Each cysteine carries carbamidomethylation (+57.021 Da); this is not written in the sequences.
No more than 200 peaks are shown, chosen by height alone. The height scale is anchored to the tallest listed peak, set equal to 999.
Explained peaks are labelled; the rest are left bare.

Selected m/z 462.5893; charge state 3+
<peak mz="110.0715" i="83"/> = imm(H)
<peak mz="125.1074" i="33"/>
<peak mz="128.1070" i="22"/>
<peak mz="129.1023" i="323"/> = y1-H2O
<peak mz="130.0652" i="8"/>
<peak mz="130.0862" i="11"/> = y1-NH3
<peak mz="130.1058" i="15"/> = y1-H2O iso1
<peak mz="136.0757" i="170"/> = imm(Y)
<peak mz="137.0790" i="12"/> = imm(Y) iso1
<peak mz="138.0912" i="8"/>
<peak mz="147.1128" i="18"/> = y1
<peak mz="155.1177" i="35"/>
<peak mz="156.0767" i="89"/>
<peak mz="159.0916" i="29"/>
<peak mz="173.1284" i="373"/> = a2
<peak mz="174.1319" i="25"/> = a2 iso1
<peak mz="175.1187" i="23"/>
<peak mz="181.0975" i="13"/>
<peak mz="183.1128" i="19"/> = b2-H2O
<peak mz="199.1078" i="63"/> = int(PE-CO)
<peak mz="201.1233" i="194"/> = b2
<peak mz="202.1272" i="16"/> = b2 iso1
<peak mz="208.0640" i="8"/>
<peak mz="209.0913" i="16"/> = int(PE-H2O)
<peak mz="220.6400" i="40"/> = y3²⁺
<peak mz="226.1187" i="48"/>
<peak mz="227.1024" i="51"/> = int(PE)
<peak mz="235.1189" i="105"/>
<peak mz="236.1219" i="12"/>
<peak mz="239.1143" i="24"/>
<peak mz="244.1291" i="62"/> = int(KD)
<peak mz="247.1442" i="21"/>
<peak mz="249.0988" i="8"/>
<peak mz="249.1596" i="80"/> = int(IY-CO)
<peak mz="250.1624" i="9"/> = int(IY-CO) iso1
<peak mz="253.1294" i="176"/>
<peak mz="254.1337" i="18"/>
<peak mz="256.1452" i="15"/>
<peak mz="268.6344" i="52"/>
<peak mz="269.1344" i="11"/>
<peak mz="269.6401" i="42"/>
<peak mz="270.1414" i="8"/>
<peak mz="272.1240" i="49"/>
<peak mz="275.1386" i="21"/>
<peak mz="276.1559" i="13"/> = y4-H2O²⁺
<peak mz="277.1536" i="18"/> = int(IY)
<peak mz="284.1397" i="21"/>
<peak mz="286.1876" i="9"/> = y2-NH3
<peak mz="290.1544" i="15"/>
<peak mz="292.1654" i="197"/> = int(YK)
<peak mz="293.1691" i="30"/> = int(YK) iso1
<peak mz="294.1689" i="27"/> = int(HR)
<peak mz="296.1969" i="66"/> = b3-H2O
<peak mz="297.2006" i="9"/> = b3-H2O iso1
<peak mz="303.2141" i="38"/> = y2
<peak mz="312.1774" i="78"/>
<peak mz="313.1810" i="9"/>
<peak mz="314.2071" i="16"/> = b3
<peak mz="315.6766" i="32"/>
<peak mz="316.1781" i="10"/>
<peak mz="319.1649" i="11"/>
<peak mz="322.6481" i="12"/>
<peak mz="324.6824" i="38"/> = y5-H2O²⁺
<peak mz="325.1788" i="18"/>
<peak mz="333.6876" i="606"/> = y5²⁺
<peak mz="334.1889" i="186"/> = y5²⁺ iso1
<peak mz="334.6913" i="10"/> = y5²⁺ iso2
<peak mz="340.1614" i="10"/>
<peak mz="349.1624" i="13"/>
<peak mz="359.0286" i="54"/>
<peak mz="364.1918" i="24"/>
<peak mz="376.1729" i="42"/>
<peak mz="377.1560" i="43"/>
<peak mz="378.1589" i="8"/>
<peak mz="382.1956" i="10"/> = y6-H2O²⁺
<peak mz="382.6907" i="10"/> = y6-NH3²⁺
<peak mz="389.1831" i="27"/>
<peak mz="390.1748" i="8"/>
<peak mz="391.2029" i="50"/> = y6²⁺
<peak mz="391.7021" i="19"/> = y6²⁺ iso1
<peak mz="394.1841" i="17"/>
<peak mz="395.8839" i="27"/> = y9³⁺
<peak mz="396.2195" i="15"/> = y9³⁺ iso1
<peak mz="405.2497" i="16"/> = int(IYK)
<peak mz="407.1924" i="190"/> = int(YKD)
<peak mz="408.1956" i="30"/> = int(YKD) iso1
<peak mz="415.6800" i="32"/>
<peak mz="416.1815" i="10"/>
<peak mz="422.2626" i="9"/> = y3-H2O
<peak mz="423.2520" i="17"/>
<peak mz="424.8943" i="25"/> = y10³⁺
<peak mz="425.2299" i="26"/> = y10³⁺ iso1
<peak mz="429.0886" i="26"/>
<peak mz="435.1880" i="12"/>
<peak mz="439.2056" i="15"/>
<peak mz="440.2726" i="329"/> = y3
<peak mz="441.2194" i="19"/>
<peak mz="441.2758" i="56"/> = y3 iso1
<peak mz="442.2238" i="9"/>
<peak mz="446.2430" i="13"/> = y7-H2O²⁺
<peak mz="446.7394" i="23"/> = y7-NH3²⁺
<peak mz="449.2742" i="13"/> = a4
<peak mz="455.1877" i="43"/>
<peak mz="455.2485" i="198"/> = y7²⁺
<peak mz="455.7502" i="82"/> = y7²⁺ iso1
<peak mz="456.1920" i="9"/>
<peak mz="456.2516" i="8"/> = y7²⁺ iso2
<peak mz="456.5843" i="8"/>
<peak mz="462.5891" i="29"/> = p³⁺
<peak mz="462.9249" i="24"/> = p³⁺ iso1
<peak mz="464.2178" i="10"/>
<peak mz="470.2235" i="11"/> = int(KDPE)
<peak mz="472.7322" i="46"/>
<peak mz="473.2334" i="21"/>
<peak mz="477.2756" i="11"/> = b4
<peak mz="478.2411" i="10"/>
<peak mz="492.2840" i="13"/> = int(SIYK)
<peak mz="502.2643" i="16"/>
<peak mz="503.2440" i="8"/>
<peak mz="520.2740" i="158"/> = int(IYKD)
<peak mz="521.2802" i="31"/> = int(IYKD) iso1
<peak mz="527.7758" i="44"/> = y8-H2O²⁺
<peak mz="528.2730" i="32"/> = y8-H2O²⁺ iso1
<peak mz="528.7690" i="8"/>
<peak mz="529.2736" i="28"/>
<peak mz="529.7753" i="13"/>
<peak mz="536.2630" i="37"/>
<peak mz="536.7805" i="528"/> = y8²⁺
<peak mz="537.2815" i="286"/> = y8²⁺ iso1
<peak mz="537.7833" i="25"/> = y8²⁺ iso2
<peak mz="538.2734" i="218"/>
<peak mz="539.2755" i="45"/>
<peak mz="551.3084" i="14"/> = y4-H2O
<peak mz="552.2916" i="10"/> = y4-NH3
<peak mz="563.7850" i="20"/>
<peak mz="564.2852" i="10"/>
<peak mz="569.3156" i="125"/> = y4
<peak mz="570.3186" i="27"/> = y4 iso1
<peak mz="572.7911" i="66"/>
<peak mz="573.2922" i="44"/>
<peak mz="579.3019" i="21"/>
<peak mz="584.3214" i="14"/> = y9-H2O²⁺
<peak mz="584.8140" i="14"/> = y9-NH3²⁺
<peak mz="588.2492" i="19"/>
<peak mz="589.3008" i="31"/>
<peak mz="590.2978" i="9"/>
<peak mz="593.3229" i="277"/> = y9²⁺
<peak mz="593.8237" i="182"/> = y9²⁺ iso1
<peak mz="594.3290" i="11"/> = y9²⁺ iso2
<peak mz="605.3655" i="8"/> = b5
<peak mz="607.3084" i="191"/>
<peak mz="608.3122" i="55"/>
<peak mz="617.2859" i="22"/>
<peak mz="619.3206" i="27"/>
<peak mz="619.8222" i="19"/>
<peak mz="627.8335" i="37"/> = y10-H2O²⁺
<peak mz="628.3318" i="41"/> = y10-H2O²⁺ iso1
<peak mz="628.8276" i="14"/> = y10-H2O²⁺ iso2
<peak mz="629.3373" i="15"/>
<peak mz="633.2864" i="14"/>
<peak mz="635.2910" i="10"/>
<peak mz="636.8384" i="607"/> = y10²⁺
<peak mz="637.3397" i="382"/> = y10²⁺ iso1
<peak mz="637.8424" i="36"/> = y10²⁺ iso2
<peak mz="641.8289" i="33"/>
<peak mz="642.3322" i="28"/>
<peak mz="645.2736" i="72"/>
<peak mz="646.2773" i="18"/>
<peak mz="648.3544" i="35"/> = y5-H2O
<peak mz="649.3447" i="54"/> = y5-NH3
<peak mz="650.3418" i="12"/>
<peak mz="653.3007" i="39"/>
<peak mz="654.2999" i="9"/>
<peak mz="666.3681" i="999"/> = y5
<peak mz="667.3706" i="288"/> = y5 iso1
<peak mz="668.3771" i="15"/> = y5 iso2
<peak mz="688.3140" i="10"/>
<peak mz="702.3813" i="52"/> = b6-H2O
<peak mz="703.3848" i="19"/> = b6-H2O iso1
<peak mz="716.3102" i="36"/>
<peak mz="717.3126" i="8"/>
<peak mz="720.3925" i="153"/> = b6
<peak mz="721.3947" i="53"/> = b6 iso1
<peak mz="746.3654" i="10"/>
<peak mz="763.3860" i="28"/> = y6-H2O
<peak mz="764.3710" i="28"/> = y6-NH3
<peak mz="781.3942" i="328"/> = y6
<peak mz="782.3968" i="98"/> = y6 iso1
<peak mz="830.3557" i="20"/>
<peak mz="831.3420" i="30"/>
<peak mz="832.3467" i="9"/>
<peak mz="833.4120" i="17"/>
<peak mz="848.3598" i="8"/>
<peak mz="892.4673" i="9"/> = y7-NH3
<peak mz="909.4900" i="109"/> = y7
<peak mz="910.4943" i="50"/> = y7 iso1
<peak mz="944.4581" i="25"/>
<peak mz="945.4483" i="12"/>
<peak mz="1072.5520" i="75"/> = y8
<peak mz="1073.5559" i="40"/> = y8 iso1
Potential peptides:
1) LSIYKDPEHRK (firm)
Elemental formula: C62H100N18O18; Error: -0.2 ppm; Bond coverage: 10 of 10; Protein's organism: Homo sapiens; Neutral mass: 1384.746 Da; Residues the ladder does not order: none

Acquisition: Organism of origin: Homo sapiens. Ion dissociation was performed by HCD.